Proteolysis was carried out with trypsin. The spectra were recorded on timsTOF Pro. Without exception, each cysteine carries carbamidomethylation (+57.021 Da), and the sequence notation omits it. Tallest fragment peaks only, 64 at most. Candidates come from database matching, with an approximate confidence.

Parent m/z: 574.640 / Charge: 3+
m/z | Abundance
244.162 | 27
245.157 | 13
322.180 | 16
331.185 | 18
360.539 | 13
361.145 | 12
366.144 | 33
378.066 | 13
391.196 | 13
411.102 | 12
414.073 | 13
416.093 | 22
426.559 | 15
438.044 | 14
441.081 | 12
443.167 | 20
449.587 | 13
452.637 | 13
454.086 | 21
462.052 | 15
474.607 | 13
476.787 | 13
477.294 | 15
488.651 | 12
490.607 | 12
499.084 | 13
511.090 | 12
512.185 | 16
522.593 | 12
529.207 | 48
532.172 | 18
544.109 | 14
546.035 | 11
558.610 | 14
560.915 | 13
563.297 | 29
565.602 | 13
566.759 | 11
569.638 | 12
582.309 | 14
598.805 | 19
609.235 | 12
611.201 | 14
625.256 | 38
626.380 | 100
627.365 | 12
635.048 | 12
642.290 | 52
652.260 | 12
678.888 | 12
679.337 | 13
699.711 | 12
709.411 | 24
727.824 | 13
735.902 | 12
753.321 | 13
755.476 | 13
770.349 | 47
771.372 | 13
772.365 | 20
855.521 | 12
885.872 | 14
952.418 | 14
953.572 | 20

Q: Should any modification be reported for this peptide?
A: No reportable modification.

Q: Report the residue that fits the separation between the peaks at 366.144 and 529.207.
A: Observed 163.063, residue mass 163.063, matched to tyrosine (Y).

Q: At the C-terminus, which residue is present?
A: It is lysine (K).

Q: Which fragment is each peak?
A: y6 626.380; b5 642.290; b4 529.207; b6 770.349; b3 366.144; y2 244.162; b4-NH3 512.185; y9 2+ 476.787; b6-NH3 753.321; y8 855.521; y12 2+ 678.888; y13 2+ 735.902

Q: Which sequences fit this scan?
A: NHNYLQPTKPVVSPK 0.99

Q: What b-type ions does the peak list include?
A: b3, b4, b5 and b6.

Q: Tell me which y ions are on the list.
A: y2, y6, y8, y9, y12 and y13.

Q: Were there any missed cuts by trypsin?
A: None were missed.

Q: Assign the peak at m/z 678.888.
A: At m/z 678.888: y12 2+, corresponding to the last 12 residues (YLQPTKPVVSPK), charge 2+.